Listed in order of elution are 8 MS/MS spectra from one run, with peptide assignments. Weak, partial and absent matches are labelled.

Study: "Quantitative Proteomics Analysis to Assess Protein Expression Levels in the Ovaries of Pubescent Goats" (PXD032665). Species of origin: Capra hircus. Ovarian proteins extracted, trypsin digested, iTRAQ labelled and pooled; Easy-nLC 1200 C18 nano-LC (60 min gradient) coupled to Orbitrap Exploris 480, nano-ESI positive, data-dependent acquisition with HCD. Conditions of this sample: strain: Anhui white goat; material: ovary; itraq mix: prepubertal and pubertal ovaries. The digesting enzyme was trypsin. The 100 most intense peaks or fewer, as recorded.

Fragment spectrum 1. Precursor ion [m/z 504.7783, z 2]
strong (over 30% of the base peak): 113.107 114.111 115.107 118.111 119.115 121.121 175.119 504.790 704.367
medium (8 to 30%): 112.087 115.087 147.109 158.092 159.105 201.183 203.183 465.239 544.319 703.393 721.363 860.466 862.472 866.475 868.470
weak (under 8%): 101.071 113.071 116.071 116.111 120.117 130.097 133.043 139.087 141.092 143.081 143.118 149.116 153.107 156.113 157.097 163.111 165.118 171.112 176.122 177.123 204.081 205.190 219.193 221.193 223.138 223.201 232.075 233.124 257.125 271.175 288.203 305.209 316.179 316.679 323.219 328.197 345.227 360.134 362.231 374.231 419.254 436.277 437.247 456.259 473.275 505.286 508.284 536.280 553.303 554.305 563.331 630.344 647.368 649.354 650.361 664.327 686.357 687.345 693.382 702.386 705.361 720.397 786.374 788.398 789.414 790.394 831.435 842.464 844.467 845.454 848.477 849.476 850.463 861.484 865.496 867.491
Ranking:
1. [iTRAQ8plex]-GC[Propionamide]GAGLR	low
Peak annotations: imm(R-NH3) 112.087 | reporter 113.107 | reporter 114.111 | reporter 115.107 | reporter 116.111 | reporter 118.111 | reporter 119.115 | reporter 120.117 | reporter 121.121 | y1-NH3 158.092 | y1 175.119 | y1 13C 176.122 | y2-NH3 271.175 | y2 288.203 | y3-NH3 328.197 | y3 345.227 | int. C[Propionamide]GAG 360.134 | b1 362.231 | y5-NH3 456.259 | y5 473.275 | a2 508.284 | b2 536.280 | b4 664.327 | b5 721.363

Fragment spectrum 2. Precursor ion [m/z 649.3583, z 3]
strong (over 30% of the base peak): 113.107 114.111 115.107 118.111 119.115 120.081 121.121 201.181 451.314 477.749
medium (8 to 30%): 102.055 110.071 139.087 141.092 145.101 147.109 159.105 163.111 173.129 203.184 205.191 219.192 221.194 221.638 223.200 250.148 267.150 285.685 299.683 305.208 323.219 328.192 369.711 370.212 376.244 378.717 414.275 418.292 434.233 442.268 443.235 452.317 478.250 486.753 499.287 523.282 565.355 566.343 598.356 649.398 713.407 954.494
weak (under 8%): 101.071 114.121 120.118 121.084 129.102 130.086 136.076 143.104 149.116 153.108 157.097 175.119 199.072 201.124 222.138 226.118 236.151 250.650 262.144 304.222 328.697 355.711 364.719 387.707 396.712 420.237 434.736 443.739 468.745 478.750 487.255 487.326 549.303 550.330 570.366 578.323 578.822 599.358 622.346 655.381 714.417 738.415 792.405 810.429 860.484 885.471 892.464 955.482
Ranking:
1. [iTRAQ8plex]-HGVGTESLFFDK[iTRAQ8plex] as its M+1 isotope	very high
Calculated monoisotopic mass: 1944.0566 Da; Residues the ladder does not order: none
Peak annotations: imm(E) 102.055 | imm(H) 110.071 | reporter 113.107 | reporter 114.111 | reporter 114.121 | reporter 115.107 | reporter 118.111 | reporter 119.115 | reporter 120.118 | reporter 121.121 | int. GV-CO 129.102 | int. GV 157.097 | int. SL-CO 173.129 | int. SL 201.124 | b1++ 221.638 | b1++ 13C 222.138 | b2++ 250.148 | b2++ 13C 250.650 | b3++ 299.683 | intact tag 305.208 | b4++ 328.192 | b5-H2O++ 369.711 | b5-H2O++ 13C 370.212 | b5++ 378.717 | a1 414.275 | b6-H2O++ 434.233 | b6-H2O++ 13C 434.736 | b1 442.268 | b6++ 443.235 | b6++ 13C 443.739 | y1 451.314 | y1 13C 452.317 | b7-H2O++ 477.749 | b7-H2O++ 13C 478.250 | b7-H2O++ 13C2 478.750 | b7++ 486.753 | b7++ 13C 487.255 | b2 499.287 | y2-NH3 549.303 | y2 566.343 | a3 570.366 | b3 598.356 | b3 13C 599.358 | b4 655.381 | y3 713.407 | y3 13C 714.417 | b5-H2O 738.415 | y4 860.484 | b6 885.471 | b7-H2O 954.494

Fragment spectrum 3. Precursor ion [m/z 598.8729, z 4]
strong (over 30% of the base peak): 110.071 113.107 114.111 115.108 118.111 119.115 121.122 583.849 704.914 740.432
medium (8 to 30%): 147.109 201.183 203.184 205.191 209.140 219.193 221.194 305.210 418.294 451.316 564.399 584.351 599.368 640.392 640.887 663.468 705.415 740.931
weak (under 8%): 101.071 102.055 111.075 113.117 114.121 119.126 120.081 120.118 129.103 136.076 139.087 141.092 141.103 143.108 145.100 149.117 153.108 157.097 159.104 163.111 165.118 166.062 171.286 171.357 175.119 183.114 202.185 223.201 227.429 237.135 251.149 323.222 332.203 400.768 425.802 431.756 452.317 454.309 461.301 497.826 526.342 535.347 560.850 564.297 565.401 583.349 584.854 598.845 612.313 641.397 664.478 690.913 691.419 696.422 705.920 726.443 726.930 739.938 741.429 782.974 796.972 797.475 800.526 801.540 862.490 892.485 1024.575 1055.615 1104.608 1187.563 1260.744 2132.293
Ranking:
1. [iTRAQ8plex]-LK[iTRAQ8plex]GSGN[Deamidated]LEAIHVIK[iTRAQ8plex]	very high
Calculated monoisotopic mass: 2391.4618 Da; Error: +0.3 ppm; Residues the ladder does not order: none
Peak annotations: imm(E) 102.055 | imm(H) 110.071 | imm(H) 13C 111.075 | reporter 113.107 | reporter 113.117 | reporter 114.111 | reporter 114.121 | reporter 115.108 | reporter 118.111 | reporter 119.115 | reporter 120.118 | reporter 121.122 | int. HV-CO 209.140 | int. HV 237.135 | int. IH 251.149 | y5+++ 305.210 | y4++ 400.768 | b1 418.294 | b2++ 425.802 | y1 451.316 | y1 13C 452.317 | b3++ 454.309 | b4++ 497.826 | b5++ 526.342 | y2 564.399 | y2 13C 565.401 | b6++ 583.849 | b6++ 13C 584.351 | b6++ 13C2 584.854 | b7++ 640.392 | y3 663.468 | y10-H2O++ 690.913 | y10-H2O++ 13C 691.419 | b8++ 704.914 | b8++ 13C 705.415 | b8++ 13C2 705.920 | b9++ 740.432 | b9++ 13C 740.931 | b9++ 13C2 741.429 | b10++ 796.972 | b10++ 13C 797.475 | y4 800.526

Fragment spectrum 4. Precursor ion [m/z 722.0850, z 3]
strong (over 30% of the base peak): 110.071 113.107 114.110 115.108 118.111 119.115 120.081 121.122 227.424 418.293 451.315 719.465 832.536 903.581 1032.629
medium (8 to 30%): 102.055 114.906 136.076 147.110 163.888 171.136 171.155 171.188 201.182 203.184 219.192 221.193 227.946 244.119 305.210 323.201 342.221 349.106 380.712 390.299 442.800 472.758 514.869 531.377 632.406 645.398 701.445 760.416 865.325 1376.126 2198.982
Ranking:
1. [iTRAQ8plex]-ILTSLAEVATTN[Deamidated]GHK[iTRAQ8plex]	high
Calculated monoisotopic mass: 2163.2361 Da; Error: -1.3 ppm; Residues the ladder does not order: T3-S4, V8-T11, G13-H14
Peak annotations: imm(E) 102.055 | imm(H) 110.071 | reporter 113.107 | reporter 114.110 | reporter 115.108 | reporter 118.111 | reporter 119.115 | reporter 121.122 | intact tag 305.210 | y3++ 323.201 | y4++ 380.712 | a1 390.299 | b1 418.293 | y1 451.315 | y6-H2O++ 472.758 | b2 531.377 | y3 645.398 | b4-H2O 701.445 | b4 719.465 | y4 760.416 | b5 832.536 | b6 903.581 | b7 1032.629

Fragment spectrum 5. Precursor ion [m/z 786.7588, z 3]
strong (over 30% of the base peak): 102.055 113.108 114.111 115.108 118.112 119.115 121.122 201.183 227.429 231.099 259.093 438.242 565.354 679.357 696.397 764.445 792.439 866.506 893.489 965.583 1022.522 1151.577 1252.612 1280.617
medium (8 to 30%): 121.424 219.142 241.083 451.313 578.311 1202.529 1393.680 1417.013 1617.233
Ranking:
1. [iTRAQ8plex]-SE[Carbamidomethyl]TITEEELVGLMNK[iTRAQ8plex]	moderate
Peak annotations: imm(E) 102.055 | reporter 113.108 | reporter 114.111 | reporter 115.108 | reporter 118.112 | reporter 119.115 | reporter 121.122 | int. TE 231.099 | int. EE-H2O 241.083 | int. EE 259.093 | y1 451.313 | y2 565.354 | b2 578.311 | b3 679.357 | y3 696.397 | a4 764.445 | b4 792.439 | y5 866.506 | b5 893.489 | y6 965.583 | b6 1022.522 | b7 1151.577 | a8 1252.612 | b8 1280.617 | b9 1393.680

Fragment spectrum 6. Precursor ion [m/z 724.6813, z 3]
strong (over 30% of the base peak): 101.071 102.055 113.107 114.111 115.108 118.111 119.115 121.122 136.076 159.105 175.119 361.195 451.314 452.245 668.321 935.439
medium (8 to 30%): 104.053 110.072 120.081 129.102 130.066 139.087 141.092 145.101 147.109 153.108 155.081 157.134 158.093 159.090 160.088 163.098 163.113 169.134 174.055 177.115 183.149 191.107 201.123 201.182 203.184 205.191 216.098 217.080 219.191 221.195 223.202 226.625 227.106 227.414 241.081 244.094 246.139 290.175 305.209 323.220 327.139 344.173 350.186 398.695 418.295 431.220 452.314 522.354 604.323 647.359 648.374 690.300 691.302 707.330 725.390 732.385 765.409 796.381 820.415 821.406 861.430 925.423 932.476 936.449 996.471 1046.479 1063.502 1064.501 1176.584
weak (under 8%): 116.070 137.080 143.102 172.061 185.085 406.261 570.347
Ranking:
1. [iTRAQ8plex]-M[Oxidation]TDQEAIQDLW[Dioxidation]QWR	high
Calculated monoisotopic mass: 2171.0260 Da; Error: -1.8 ppm; Protein's organism: Capra hircus; Residues the ladder does not order: T2-D3, W11-Q12
Peak annotations: imm(Q) 101.071 | imm(E) 102.055 | imm(M) 104.053 | reporter 113.107 | reporter 114.111 | reporter 115.108 | reporter 118.111 | reporter 119.115 | reporter 121.122 | y1-NH3 158.093 | imm(W) 159.090 | y1 175.119 | y2-NH3 344.173 | y2 361.195 | b1 452.245 | b3-CH4SO 604.323 | b3 668.321 | y4-NH3 690.300 | y4-NH3 13C 691.302 | y4 707.330 | b4-CH4SO 732.385 | b4 796.381 | y5 820.415 | b5-CH4SO 861.430 | b5 925.423 | y6 935.439 | y6 13C 936.449 | b6 996.471 | y7-NH3 1046.479 | y7 1063.502 | y7 13C 1064.501 | y8 1176.584

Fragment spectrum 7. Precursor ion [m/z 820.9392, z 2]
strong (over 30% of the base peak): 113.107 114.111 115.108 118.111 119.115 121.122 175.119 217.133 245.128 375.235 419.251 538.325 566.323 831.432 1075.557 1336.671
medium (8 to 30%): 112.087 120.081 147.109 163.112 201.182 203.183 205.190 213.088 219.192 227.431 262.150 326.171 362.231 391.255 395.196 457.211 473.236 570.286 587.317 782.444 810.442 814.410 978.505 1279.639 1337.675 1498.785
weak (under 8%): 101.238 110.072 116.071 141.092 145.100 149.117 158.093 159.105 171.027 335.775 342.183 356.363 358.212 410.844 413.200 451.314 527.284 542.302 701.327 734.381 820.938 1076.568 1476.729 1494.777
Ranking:
1. [iTRAQ8plex]-GGFPFPFPDISR	very high
Calculated monoisotopic mass: 1639.8665 Da; Error: -1.6 ppm; Residues the ladder does not order: P8-D9
Peak annotations: imm(R-NH3) 112.087 | reporter 113.107 | reporter 114.111 | reporter 115.108 | reporter 118.111 | reporter 119.115 | reporter 121.122 | y1-NH3 158.093 | y1 175.119 | int. PD 213.088 | y2-NH3 245.128 | y2 262.150 | int. PDI 326.171 | int. PFP 342.183 | y3-NH3 358.212 | b1 362.231 | y3 375.235 | a2 391.255 | int. PDIS 413.200 | b2 419.251 | y4-NH3 473.236 | a3 538.325 | b3 566.323 | y5-NH3 570.286 | y5 587.317 | int. PFPFPD 701.327 | y6 734.381 | a5 782.444 | b5 810.442 | y7-NH3 814.410 | parent++ 820.938 | y7 831.432 | y8 978.505 | y9 1075.557 | y9 13C 1076.568 | y11 1279.639

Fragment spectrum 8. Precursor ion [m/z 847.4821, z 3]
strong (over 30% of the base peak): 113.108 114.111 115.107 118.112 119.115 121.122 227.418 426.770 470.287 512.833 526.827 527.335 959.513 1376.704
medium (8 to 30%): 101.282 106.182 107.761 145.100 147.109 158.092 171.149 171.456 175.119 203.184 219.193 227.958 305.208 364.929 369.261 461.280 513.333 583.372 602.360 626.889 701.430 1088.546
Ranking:
1. [iTRAQ8plex]-K[iTRAQ8plex]N[Deamidated]SLISSLEEEVSILNR	very high
Calculated monoisotopic mass: 2539.4319 Da; Error: -2.9 ppm; Residues the ladder does not order: S7-L8, S13-N16
Peak annotations: reporter 113.108 | reporter 114.111 | reporter 115.107 | reporter 118.112 | reporter 119.115 | reporter 121.122 | y1-NH3 158.092 | y1 175.119 | b1++ 369.261 | b2++ 426.770 | b3-H2O++ 461.280 | b3++ 470.287 | b4++ 526.827 | b5++ 583.372 | y5 602.360 | b6++ 626.889 | y6 701.430 | y8 959.513 | y9 1088.546